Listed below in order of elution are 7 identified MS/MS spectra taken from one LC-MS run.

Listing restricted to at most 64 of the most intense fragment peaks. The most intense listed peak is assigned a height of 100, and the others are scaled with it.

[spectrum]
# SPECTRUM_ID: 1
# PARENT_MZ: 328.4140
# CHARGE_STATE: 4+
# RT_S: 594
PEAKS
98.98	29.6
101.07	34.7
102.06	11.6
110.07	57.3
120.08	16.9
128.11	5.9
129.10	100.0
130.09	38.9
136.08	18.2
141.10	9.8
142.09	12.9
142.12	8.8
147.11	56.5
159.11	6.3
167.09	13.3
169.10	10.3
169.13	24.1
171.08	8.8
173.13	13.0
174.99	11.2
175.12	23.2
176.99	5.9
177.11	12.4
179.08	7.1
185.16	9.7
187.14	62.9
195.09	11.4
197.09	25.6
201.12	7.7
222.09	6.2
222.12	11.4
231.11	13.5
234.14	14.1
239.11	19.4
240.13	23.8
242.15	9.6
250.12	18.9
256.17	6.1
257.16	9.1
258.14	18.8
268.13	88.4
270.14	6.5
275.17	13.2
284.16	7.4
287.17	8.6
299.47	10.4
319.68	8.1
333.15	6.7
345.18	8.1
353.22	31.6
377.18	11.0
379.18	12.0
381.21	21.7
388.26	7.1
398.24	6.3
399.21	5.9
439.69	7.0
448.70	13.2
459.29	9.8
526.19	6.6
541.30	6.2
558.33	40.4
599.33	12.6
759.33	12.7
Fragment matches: 147.11: y1 +K | 234.14: y2 +S | 759.33: y7 | 448.70: y8²⁺ +H | 299.47: y8³⁺ | 333.15: y9³⁺ +T | 129.10: y1-H2O | 130.09: y1-NH3 | 345.18: y3-H2O | 439.69: y8-H2O²⁺ | 187.14: a2 | 102.06: imm. E | 110.07: imm. H
Best hit: TIVTHSDGHESK (prob. 0.90)
Theoretical neutral mass: 1309.6262 Da
Explained intensity: 34%
Neutral mass: 1309.627 Da

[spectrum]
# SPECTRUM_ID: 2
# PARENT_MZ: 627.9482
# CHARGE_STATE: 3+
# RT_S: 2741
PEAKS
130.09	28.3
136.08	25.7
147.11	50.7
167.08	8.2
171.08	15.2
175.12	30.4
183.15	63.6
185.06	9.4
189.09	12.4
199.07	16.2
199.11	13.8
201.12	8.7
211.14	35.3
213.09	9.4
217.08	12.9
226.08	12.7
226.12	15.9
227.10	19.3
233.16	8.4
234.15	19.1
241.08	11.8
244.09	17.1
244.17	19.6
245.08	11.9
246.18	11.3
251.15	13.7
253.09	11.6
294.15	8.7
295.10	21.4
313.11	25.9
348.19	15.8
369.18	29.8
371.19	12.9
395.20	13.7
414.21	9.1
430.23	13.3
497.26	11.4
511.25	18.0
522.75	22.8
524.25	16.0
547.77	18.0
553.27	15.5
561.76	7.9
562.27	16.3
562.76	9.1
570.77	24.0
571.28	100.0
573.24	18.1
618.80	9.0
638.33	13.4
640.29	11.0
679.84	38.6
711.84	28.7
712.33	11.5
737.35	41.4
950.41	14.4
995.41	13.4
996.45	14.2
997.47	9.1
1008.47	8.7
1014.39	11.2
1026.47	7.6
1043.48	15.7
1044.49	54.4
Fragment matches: 147.11: y1 +K | 234.15: y2 +S | 348.19: y3 +N | 511.25: y4 +Y | 640.29: y5 +E | 737.35: y6 +P | 369.18: y6²⁺ | 711.84: y12²⁺ | 217.08: b2 +ES | 573.24: b10²⁺ | 130.09: y1-NH3 | 679.84: y12-CH4SO²⁺ | 199.07: b2-H2O | 313.11: b3-H2O | 1014.39: b9-H2O | 189.09: a2 | 136.08: imm. Y
Best hit: ESNEPM[+15.9949]RGDLPEYNSK (prob. 0.99)
Theoretical neutral mass: 1880.8211 Da
Explained intensity: 32%
Neutral mass: 1880.823 Da

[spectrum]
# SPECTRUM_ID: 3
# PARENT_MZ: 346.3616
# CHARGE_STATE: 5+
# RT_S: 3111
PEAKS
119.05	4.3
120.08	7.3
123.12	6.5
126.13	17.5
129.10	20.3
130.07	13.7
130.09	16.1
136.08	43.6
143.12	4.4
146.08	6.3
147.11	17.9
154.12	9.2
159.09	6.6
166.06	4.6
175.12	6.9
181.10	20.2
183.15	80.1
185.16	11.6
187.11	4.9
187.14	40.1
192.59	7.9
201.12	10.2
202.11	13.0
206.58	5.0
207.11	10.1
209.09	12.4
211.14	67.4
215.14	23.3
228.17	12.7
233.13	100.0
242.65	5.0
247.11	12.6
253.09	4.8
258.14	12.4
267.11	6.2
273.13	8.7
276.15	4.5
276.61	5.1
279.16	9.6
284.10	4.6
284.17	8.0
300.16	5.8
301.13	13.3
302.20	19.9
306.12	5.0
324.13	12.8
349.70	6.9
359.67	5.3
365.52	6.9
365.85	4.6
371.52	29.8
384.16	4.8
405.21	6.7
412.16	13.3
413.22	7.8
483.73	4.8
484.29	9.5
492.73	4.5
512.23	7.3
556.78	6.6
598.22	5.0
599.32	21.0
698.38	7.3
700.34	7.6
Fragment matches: 147.11: y1 +K | 276.15: y2 +E | 207.11: y3²⁺ +H | 556.78: y8²⁺ | 371.52: y8³⁺ | 129.10: y1-H2O | 130.09: y1-NH3 | 258.14: y2-H2O | 412.16: b3-H2O | 206.58: b3-H2O²⁺ | 598.22: b5-H2O | 136.08: imm. Y | 159.09: imm. W
Best hit: EYHADIREWDHEK (prob. 0.90)
Theoretical neutral mass: 1726.7699 Da
Explained intensity: 21%
Neutral mass: 1726.772 Da

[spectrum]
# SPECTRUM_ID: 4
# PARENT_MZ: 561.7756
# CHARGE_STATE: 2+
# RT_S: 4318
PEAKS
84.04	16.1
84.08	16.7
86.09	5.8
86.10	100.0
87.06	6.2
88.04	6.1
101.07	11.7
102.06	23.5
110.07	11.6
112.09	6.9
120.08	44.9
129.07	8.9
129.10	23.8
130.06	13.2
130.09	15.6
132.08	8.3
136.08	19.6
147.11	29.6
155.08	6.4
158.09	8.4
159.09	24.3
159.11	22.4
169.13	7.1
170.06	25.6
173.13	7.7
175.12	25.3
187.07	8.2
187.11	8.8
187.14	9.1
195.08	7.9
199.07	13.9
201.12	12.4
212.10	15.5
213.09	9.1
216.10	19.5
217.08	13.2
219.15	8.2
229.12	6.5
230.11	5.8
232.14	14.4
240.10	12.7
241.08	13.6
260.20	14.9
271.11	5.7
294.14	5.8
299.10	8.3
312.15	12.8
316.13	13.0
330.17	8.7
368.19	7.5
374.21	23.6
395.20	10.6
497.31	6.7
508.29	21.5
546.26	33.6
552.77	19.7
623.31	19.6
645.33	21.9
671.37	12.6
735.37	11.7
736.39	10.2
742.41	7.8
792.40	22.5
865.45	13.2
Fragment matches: 175.12: y1 +R | 232.14: y2 +G | 395.20: y3 +Y | 508.29: y4 +L | 623.31: y5 +D | 736.39: y6 +L | 158.09: y1-NH3 | 240.10: b2-H2O | 241.08: b2-NH3 | 101.07: a1 | 230.11: a2 | 552.77: parent-H2O²⁺ | 84.04: imm. E-H2O | 86.10: imm. L/I | 88.04: imm. D | 102.06: imm. E | 112.09: imm. R-NH3 | 136.08: imm. Y
Best hit: QEELDLYGR (prob. 0.99)
Theoretical neutral mass: 1121.5353 Da
Explained intensity: 35%
Neutral mass: 1121.537 Da

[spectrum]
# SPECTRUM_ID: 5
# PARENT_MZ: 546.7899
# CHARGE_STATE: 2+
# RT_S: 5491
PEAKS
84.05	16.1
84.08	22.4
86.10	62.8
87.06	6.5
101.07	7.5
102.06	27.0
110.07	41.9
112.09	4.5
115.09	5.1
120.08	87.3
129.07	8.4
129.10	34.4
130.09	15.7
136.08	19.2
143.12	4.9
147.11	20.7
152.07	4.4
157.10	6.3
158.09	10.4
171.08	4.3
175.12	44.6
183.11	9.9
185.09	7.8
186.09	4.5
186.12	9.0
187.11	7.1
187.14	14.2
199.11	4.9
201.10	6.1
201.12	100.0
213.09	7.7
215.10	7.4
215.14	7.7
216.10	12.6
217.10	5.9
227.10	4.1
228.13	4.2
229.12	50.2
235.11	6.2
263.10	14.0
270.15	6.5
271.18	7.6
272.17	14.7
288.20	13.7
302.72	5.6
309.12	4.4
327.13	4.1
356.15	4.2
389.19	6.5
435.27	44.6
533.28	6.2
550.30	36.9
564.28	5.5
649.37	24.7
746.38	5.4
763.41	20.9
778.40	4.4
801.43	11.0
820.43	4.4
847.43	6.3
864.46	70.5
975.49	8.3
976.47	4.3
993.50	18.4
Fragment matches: 175.12: y1 +R | 288.20: y2 +L | 435.27: y3 +F | 550.30: y4 +D | 649.37: y5 +V | 763.41: y6 +N | 864.46: y7 +T | 993.50: y8 +E | 229.12: b2 +VE | 158.09: y1-NH3 | 271.18: y2-NH3 | 533.28: y4-NH3 | 746.38: y6-NH3 | 847.43: y7-NH3 | 975.49: y8-H2O | 976.47: y8-NH3 | 201.12: a2 | 187.11: internal VD-CO | 215.10: internal VD | 216.10: internal TN | 235.11: internal DF-CO | 263.10: internal DF | 84.05: imm. E-H2O | 86.10: imm. L/I | 87.06: imm. N | 102.06: imm. E | 112.09: imm. R-NH3 | 120.08: imm. F
Best hit: VETNVDFLR (prob. 0.99)
Theoretical neutral mass: 1091.5611 Da
Explained intensity: 67%
Neutral mass: 1091.565 Da

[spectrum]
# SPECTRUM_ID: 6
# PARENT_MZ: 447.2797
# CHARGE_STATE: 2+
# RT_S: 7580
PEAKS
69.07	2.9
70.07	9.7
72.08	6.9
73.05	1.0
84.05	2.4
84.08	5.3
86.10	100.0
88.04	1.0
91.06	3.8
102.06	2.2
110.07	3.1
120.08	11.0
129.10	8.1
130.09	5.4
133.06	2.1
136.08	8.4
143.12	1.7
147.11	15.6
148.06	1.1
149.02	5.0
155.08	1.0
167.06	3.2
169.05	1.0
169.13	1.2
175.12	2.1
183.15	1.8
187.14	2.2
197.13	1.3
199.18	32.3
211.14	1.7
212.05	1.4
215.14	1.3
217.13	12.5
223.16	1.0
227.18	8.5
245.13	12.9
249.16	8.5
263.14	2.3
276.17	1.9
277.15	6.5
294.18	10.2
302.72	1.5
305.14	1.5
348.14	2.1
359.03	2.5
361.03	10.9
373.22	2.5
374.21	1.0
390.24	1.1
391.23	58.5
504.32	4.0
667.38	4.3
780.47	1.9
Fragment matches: 147.11: y1 +K | 294.18: y2 +F | 391.23: y3 +P | 504.32: y4 +I | 667.38: y5 +Y | 227.18: b2 +IL | 390.24: b3 +Y | 129.10: y1-H2O | 130.09: y1-NH3 | 276.17: y2-H2O | 277.15: y2-NH3 | 373.22: y3-H2O | 374.21: y3-NH3 | 199.18: a2 | 183.15: internal IP-CO | 211.14: internal IP | 217.13: internal PF-CO | 245.13: internal PF | 70.07: imm. P | 84.08: imm. K-NH3 | 86.10: imm. L/I | 120.08: imm. F | 136.08: imm. Y
Best hit: ILYIPFK (prob. 0.99)
Theoretical neutral mass: 892.5422 Da
Explained intensity: 80%
Neutral mass: 892.545 Da

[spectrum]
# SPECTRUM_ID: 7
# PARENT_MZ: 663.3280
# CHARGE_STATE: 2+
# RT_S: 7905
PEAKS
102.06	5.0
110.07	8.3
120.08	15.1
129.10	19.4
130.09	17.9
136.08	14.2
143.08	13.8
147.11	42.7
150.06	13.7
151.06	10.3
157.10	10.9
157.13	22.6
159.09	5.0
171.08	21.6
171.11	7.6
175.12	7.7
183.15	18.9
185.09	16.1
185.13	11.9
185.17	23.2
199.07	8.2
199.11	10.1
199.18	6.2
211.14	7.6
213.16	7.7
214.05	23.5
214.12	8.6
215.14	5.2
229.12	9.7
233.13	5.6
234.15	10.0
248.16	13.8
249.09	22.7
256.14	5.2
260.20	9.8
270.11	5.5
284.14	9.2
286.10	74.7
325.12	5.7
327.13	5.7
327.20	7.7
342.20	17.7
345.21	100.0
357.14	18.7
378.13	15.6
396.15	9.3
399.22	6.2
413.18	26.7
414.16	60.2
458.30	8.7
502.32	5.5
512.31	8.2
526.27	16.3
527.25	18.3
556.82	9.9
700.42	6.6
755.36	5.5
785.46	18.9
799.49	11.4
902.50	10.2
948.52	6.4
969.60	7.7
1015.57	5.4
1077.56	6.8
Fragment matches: 147.11: y1 +K | 260.20: y2 +I | 502.32: y4 +EI | 785.46: y6 +PW | 948.52: y7 +Y | 1077.56: y8 +E | 249.09: b2 +TM[+15.9949] | 378.13: b3 +E | 129.10: y1-H2O | 130.09: y1-NH3 | 185.09: b2-CH4SO | 102.06: imm. E | 136.08: imm. Y | 159.09: imm. W
Best hit: TM[+15.9949]EYPWEIIK (prob. 0.99)
Theoretical neutral mass: 1324.6373 Da
Explained intensity: 21%
Neutral mass: 1324.641 Da

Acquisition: Organisms in this study: Caenorhabditis elegans and Homo sapiens. The peptides come from proteins digested with trypsin. The instrument was Q Exactive HF, and the fragmentation method was HCD.